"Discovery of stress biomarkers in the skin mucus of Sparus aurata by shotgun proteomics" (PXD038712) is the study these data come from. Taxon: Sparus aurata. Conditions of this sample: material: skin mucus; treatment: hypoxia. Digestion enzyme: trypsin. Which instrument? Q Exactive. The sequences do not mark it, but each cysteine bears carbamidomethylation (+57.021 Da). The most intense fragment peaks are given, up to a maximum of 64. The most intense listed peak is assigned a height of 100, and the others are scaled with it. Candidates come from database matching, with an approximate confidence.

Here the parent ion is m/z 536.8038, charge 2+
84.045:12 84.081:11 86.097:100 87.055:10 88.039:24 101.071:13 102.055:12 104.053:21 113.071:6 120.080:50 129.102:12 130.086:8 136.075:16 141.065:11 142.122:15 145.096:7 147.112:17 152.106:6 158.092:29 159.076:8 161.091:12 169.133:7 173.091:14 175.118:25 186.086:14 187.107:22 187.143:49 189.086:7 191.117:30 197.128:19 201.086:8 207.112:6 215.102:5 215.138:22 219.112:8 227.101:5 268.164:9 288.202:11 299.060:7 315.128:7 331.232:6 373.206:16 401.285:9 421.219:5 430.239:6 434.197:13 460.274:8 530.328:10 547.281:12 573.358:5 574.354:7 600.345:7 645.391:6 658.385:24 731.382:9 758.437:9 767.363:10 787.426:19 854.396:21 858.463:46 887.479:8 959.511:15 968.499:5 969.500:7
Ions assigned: {"y1": 175.12, "y2": 288.20, "y3": 401.29, "y4": 530.33, "y5": 658.39, "y6": 787.43, "y7": 858.46, "y8": 959.51, "b2": 215.14, "y1-NH3": 158.09, "y7-NH3^2": 421.22, "b2-H2O": 197.13, "b3-H2O": 268.16, "a2": 187.14, "int(TA-CO)": 145.10, "int(TA)": 173.09, "int(AE)": 201.09, "imm. E-H2O": 84.05, "imm. L/I": 86.10, "imm. Q": 101.07, "imm. E": 102.06}
Hits:
- LTAEQELIR [99%]
Modified residues: none; Formula: C46H81N13O16; Share of listed intensity explained: 48%; Backbone bonds with an ion: 8 of 8; Source protein: Plectin b (LOC115567390, A0A671WSJ2); Residues: 1763-1771; Neutral mass: 1071.593 Da